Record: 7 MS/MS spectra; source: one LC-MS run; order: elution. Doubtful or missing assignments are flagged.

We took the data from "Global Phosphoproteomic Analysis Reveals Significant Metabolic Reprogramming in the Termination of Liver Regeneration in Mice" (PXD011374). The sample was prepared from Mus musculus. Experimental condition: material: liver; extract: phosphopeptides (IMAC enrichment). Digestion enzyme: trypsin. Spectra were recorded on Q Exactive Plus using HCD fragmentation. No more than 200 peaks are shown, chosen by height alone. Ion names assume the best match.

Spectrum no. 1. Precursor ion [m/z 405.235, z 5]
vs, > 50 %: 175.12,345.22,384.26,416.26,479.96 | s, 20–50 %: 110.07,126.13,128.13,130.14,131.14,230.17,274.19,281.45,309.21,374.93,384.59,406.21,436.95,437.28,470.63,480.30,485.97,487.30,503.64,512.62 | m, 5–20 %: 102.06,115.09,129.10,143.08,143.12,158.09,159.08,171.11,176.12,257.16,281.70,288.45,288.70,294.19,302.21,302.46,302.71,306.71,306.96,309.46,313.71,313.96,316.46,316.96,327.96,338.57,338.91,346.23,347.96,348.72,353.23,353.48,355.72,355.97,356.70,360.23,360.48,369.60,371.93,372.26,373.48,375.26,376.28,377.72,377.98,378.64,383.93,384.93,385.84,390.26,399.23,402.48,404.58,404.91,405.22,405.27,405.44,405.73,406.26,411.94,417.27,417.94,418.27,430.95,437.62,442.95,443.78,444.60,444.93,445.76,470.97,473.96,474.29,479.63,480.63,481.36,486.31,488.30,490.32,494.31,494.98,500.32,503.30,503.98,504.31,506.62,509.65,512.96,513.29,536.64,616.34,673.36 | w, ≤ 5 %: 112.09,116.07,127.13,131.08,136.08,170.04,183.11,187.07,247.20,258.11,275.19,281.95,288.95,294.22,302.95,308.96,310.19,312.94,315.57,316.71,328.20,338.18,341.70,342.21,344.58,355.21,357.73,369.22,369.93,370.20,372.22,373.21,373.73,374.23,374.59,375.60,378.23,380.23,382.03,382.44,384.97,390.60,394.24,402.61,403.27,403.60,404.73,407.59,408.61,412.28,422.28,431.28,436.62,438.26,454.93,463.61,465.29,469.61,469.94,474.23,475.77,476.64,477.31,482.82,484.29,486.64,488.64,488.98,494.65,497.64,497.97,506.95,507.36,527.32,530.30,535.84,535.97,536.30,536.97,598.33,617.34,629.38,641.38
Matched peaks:
175.12,y1 +R
274.19,y2 +V
345.22,y3 +A
416.26,y4 +A
487.30,y5 +A
616.34,y6 +E
673.36,y7 +G
294.22,b1^2 +(tmt)-K(tmt)
315.57,b2^3 +K(tmt)
469.61,b6^3
512.62,b7^3 +E
536.30,b8^3 +A
158.09,y1-NH3
257.16,y2-NH3
328.20,y3-NH3
399.23,y4-NH3
598.33,y6-H2O
507.36,b3-H3PO4^2
258.11,internal GEA
102.06,imm. E
110.07,imm. H
112.09,imm. R-NH3
230.17,cleaved tag
126.13,tag reporter
127.13,tag reporter
128.13,tag reporter
130.14,tag reporter
131.14,tag reporter
176.12,y1 13C
275.19,y2 13C
346.23,y3 13C
417.27,y4 13C
469.94,b6^3 13C
488.30,y5 13C
512.96,b7^3 13C
513.29,b7^3 13C2
617.34,y6 13C
Best match: (tmt)-K(tmt)K(tmt)S(ph)HTGEAAAVR
Certainty: likely, 80%
Lower-ranked matches: (tmt)-K(tmt)K(tmt)SHT(ph)GEAAAVR [long shot, 15%]
Same sequence; the site is what is uncertain.

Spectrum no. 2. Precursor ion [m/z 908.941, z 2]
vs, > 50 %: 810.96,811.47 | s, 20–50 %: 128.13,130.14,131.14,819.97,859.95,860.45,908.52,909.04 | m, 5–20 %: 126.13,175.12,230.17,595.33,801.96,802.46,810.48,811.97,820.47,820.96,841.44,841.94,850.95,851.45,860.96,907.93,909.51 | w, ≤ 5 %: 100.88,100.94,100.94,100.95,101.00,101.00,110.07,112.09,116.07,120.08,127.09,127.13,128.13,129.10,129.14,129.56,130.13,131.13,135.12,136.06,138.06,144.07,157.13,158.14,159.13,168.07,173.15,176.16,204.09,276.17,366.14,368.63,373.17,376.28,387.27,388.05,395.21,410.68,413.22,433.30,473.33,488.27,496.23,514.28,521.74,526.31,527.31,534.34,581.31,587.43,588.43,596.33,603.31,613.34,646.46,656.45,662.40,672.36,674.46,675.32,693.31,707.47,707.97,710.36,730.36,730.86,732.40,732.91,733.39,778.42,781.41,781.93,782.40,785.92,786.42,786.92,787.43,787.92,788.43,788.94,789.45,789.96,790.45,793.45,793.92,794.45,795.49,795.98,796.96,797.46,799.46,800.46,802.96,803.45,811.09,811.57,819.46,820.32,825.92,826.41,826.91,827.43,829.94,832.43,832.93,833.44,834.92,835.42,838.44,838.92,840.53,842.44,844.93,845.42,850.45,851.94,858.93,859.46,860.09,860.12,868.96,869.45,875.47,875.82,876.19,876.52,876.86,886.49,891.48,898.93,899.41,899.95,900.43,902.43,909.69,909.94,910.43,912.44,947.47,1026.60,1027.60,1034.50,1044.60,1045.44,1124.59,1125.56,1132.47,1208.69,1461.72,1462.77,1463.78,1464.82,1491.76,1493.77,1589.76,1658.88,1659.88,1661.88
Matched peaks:
175.12,y1 +R
276.17,y2 +T
413.22,y3 +H
526.31,y4 +I
693.31,y5 +S(ph)
587.43,b1 +(tmt)-K(tmt)
674.46,b2 +S
395.21,y3-H2O
595.33,y5-H3PO4
710.36,y6-H3PO4
1045.44,y9-H3PO4
1132.47,y10-H3PO4
656.45,b2-H2O
840.53,b4-H3PO4
1026.60,b6-H3PO4
646.46,a2
859.95,prec-H3PO4^2
900.43,prec-NH3^2
110.07,imm. H
112.09,imm. R-NH3
230.17,cleaved tag
126.13,tag reporter
127.13,tag reporter
128.13,tag reporter
128.13,tag reporter
129.14,tag reporter
130.13,tag reporter
130.14,tag reporter
131.13,tag reporter
131.14,tag reporter
527.31,y4 13C
588.43,b1 13C
860.45,prec-H3PO4^2 13C
860.96,prec-H3PO4^2 13C2
1027.60,b6-H3PO4 13C
Best match: (tmt)-K(tmt)SPS(ph)ADS(ph)IHTR
Certainty: very likely, 95%
Lower-ranked matches: -

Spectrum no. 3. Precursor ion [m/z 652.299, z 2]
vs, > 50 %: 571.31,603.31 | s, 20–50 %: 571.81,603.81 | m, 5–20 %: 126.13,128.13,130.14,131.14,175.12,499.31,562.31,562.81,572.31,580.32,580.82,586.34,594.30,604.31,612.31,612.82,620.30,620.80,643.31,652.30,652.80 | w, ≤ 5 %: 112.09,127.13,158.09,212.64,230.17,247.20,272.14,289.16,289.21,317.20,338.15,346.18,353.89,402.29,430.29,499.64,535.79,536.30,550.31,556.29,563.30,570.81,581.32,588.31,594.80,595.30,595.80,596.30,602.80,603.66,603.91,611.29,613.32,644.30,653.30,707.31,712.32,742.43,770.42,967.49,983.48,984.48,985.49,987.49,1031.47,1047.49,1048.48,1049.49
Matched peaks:
175.12,y1 +R
289.16,y2 +N
707.31,y6
317.20,b1 +(tmt)-S
430.29,b2 +I
158.09,y1-NH3
272.14,y2-NH3
643.31,y6-CH4SO
499.31,b3-H3PO4
586.34,b4-H3PO4
770.42,b6-H3PO4
289.21,a1
402.29,a2
603.31,prec-H3PO4^2
620.30,prec-CH4SO^2
652.30,prec^2
112.09,imm. R-NH3
230.17,cleaved tag
126.13,tag reporter
127.13,tag reporter
128.13,tag reporter
130.14,tag reporter
131.14,tag reporter
603.81,prec-H3PO4^2 13C
604.31,prec-H3PO4^2 13C2
620.80,prec-CH4SO^2 13C
652.80,prec^2 13C
653.30,prec^2 13C2
Best match: (tmt)-SIS(ph)SPSM(ox)NR
Certainty: very likely, 95%
Lower-ranked matches: -

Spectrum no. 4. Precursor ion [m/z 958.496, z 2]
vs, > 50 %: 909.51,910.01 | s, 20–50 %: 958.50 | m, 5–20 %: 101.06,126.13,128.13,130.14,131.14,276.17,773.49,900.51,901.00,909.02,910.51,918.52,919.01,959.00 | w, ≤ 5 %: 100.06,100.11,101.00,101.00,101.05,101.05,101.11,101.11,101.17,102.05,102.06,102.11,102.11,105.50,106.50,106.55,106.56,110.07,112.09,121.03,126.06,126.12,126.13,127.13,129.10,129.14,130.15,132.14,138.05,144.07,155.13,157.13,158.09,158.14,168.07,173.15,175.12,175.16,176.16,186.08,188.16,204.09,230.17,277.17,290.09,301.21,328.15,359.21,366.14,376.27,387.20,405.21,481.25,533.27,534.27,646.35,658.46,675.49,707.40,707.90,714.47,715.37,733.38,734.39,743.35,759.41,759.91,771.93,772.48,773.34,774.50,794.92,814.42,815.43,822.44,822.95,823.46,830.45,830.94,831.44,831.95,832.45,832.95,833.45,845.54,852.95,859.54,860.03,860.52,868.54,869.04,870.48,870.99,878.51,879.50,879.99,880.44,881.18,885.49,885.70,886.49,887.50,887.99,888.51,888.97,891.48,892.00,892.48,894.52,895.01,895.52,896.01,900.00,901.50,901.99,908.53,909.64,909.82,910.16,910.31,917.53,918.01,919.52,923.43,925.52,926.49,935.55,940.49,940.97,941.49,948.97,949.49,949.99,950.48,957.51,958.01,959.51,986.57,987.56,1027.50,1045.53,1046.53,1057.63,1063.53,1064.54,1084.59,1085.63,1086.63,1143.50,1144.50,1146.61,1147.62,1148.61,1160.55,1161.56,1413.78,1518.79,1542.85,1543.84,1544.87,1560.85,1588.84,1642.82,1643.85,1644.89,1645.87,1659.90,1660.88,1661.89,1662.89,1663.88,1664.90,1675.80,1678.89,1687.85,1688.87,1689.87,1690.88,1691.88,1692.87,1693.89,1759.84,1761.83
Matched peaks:
175.12,y1 +R
276.17,y2 +T
405.21,y3 +E
533.27,y4 +Q
646.35,y5 +L
733.38,y6 +S
832.45,y7 +V
1143.50,y10 +SGS(ph)
301.21,b1 +(tmt)-A
658.46,b2 +K(tmt)
773.49,b3 +D
860.52,b4 +S
158.09,y1-NH3
387.20,y3-H2O
715.37,y6-H2O
1045.53,y10-H3PO4
1160.55,y11-H3PO4
759.41,y12-H3PO4^2
986.57,b6-H3PO4
1085.63,b7-H3PO4
707.40,b10-H3PO4^2
1542.85,b11-H3PO4
771.93,b11-H3PO4^2
909.51,prec-H3PO4^2
949.49,prec-H2O^2
958.50,prec^2
112.09,imm. R-NH3
230.17,cleaved tag
126.12,tag reporter
126.13,tag reporter
126.13,tag reporter
127.13,tag reporter
128.13,tag reporter
129.14,tag reporter
130.14,tag reporter
131.14,tag reporter
132.14,tag reporter 13C
277.17,y2 13C
534.27,y4 13C
707.90,b10-H3PO4^2 13C
734.39,y6 13C
759.91,y12-H3PO4^2 13C
774.50,b3 13C
833.45,y7 13C
910.01,prec-H3PO4^2 13C
910.51,prec-H3PO4^2 13C2
949.99,prec-H2O^2 13C
959.00,prec^2 13C
959.51,prec^2 13C2
987.56,b6-H3PO4 13C
1046.53,y10-H3PO4 13C
1086.63,b7-H3PO4 13C
1144.50,y10 13C
Best match: (tmt)-AK(tmt)DSGS(ph)VSLQETR
Certainty: toss-up, 50%
Lower-ranked matches: (tmt)-AK(tmt)DS(ph)GSVSLQETR [toss-up, 50%]
Same sequence; the site is what is uncertain.

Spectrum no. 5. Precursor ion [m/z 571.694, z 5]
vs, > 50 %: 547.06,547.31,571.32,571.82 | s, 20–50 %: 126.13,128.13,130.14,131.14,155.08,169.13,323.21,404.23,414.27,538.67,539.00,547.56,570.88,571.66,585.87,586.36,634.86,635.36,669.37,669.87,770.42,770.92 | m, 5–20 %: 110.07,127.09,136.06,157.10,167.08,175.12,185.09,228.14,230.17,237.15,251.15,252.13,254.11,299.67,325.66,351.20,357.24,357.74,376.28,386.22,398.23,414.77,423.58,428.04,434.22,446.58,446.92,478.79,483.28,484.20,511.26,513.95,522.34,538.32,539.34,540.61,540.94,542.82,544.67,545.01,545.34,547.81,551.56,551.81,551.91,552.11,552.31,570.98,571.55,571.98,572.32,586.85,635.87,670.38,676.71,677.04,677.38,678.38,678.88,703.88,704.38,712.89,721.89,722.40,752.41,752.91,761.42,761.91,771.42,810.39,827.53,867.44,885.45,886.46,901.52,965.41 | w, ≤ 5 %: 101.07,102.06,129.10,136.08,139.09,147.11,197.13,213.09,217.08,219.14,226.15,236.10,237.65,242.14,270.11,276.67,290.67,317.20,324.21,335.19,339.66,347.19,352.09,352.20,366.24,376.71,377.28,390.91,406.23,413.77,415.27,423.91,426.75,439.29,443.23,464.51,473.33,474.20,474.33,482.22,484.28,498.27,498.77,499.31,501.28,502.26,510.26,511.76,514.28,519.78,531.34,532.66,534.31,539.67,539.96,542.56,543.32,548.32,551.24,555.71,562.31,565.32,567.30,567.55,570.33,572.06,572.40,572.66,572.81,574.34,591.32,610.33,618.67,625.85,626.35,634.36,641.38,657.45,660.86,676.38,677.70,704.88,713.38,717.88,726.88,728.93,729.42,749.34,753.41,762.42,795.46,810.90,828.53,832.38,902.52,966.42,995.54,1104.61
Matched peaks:
175.12,y1 +R
827.53,y5
414.27,y5^2
478.79,y6^2 +E
542.82,y7^2 +Q
634.86,y9^2 +PS
423.58,y9^3
678.38,y10^2 +S
721.89,y11^2 +S
770.42,y12^2 +P
513.95,y12^3
317.20,b1 +(tmt)-S
404.23,b2 +S
501.28,b3 +P
669.37,b5 +PA
965.41,b7 +T(ph)D
534.31,y7-NH3^2
626.35,y9-NH3^2
712.89,y11-H2O^2
713.38,y11-NH3^2
761.42,y12-H2O^2
386.22,b2-H2O
483.28,b3-H2O
752.41,b6-H3PO4
832.38,b6-H2O
867.44,b7-H3PO4
641.38,a5
252.13,internal PGP
270.11,internal DPG
351.20,internal PGPV
101.07,imm. Q
102.06,imm. E
230.17,cleaved tag
126.13,tag reporter
128.13,tag reporter
130.14,tag reporter
131.14,tag reporter
352.20,internal PGPV 13C
414.77,y5^2 13C
415.27,y5^2 13C2
423.91,y9^3 13C
514.28,y12^3 13C
543.32,y7^2 13C
635.36,y9^2 13C
635.87,y9^2 13C2
670.38,b5 13C
678.88,y10^2 13C
722.40,y11^2 13C
753.41,b6-H3PO4 13C
770.92,y12^2 13C
771.42,y12^2 13C2
828.53,y5 13C
966.42,b7 13C
Best match: (tmt)-SSPPAT(ph)DPGPVPSSPSQEPPTK(tmt)R
Certainty: long shot, 35%
Lower-ranked matches: (tmt)-SSPPATDPGPVPS(ph)SPSQEPPTK(tmt)R [long shot, 35%]; (tmt)-SS(ph)PPATDPGPVPSSPSQEPPTK(tmt)R [long shot, 15%]; (tmt)-SSPPATDPGPVPSS(ph)PSQEPPTK(tmt)R [long shot, 15%]
Same sequence; the site is what is uncertain.

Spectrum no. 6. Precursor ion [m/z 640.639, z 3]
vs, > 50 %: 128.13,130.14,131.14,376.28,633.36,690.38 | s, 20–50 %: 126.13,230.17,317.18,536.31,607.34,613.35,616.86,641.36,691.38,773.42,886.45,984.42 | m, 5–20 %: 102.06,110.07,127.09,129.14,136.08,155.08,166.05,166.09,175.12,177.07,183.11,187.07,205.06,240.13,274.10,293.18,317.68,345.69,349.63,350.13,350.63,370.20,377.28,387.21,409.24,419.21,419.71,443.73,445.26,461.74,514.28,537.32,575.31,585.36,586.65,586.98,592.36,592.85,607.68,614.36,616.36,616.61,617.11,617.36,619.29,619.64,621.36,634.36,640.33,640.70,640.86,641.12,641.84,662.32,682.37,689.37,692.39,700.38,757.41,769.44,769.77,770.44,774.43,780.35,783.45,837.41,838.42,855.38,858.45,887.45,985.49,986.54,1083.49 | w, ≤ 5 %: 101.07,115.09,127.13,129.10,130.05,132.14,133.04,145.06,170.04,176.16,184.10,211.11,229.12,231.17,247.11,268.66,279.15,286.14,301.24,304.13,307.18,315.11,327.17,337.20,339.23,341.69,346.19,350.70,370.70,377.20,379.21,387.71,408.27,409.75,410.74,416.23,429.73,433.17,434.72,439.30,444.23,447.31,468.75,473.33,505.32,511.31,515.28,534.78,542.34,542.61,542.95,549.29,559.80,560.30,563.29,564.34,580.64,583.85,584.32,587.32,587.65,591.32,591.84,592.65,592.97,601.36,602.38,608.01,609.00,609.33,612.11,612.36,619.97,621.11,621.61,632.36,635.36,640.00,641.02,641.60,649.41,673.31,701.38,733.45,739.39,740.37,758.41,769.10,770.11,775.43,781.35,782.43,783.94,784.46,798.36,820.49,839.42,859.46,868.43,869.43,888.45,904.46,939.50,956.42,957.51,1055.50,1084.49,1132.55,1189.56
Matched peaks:
376.28,y1 +K(tmt)
536.31,y2 +C(cam)
268.66,y2^2
633.36,y3 +P
317.18,y3^2
690.38,y4 +G
345.69,y4^2
837.41,y5 +M(ox)
419.21,y5^2
468.75,y6^2 +V
445.26,b2 +(tmt)-SQ
798.36,b5 +S(ph)VS
855.38,b6 +G
984.42,b7 +E
1083.49,b8 +V
773.42,y5-CH4SO
387.21,y5-CH4SO^2
514.28,b3-H3PO4
613.35,b4-H3PO4
700.38,b5-H3PO4
780.35,b5-H2O
757.41,b6-H3PO4
886.45,b7-H3PO4
1132.55,b9-H3PO4
1189.56,b10-H3PO4
1055.50,a8
127.09,internal GP-CO
145.06,internal SG
155.08,internal GP
177.07,internal M(ox)G-CO
187.07,internal GE
205.06,internal M(ox)G
211.11,internal EV-H2O
229.12,internal EV
274.10,internal SGE
286.14,internal GEV
304.13,internal VM(ox)G
315.11,internal GPC(cam)
433.17,internal GEVM(ox)
101.07,imm. Q
102.06,imm. E
133.04,imm. C(cam)
230.17,cleaved tag
126.13,tag reporter
127.13,tag reporter
128.13,tag reporter
129.14,tag reporter
130.14,tag reporter
131.14,tag reporter
132.14,tag reporter 13C
231.17,cleaved tag 13C
317.68,y3^2 13C
346.19,y4^2 13C
377.28,y1 13C
387.71,y5-CH4SO^2 13C
419.71,y5^2 13C
515.28,b3-H3PO4 13C
537.32,y2 13C
614.36,b4-H3PO4 13C
634.36,y3 13C
635.36,y3 13C2
691.38,y4 13C
692.39,y4 13C2
701.38,b5-H3PO4 13C
758.41,b6-H3PO4 13C
781.35,b5-H2O 13C
838.42,y5 13C
839.42,y5 13C2
887.45,b7-H3PO4 13C
888.45,b7-H3PO4 13C2
1084.49,b8 13C
Best match: (tmt)-SQS(ph)VSGEVM(ox)GPC(cam)K(tmt)
Certainty: near certain, 98%
Lower-ranked matches: -

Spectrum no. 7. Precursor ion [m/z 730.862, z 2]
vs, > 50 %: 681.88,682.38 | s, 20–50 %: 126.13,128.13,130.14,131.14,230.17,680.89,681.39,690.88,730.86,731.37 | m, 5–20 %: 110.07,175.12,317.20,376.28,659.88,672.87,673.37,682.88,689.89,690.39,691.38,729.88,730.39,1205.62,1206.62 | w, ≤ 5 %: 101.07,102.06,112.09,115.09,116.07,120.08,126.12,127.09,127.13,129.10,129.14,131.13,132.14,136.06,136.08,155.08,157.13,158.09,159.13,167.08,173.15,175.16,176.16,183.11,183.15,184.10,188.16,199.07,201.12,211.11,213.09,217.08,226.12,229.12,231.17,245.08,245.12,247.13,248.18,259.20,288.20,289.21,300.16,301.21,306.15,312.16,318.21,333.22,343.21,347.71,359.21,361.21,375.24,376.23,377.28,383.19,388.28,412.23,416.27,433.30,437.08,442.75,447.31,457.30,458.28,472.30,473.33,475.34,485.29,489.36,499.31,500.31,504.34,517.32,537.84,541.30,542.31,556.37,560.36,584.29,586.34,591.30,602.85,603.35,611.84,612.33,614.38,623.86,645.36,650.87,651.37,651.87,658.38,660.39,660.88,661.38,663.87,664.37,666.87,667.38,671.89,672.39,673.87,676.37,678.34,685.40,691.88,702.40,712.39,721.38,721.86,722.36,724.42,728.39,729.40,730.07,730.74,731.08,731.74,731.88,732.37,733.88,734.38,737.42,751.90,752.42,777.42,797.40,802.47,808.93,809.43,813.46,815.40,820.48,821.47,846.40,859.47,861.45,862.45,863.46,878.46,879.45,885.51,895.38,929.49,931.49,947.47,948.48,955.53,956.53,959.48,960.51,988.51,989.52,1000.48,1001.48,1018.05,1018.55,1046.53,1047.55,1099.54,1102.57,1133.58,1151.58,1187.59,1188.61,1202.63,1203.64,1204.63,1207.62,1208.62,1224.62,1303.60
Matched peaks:
175.12,y1 +R
375.24,y3 +LS
678.34,y6 +SSE
878.46,y8 +TV
317.20,b1 +(tmt)-S
416.27,b2 +V
158.09,y1-NH3
245.12,y2-NH3
485.29,b3-H3PO4
586.34,b4-H3PO4
685.40,b5-H3PO4
859.47,b7-H3PO4
988.51,b8-H3PO4
388.28,a2
681.88,prec-H3PO4^2
721.86,prec-H2O^2
730.86,prec^2
102.06,imm. E
112.09,imm. R-NH3
230.17,cleaved tag
126.12,tag reporter
126.13,tag reporter
127.13,tag reporter
128.13,tag reporter
129.14,tag reporter
130.14,tag reporter
131.13,tag reporter
131.14,tag reporter
132.14,tag reporter 13C
231.17,cleaved tag 13C
318.21,b1 13C
682.38,prec-H3PO4^2 13C
682.88,prec-H3PO4^2 13C2
722.36,prec-H2O^2 13C
879.45,y8 13C
Best match: (tmt)-SVS(ph)TVSSELSR
Certainty: near certain, 98%
Lower-ranked matches: -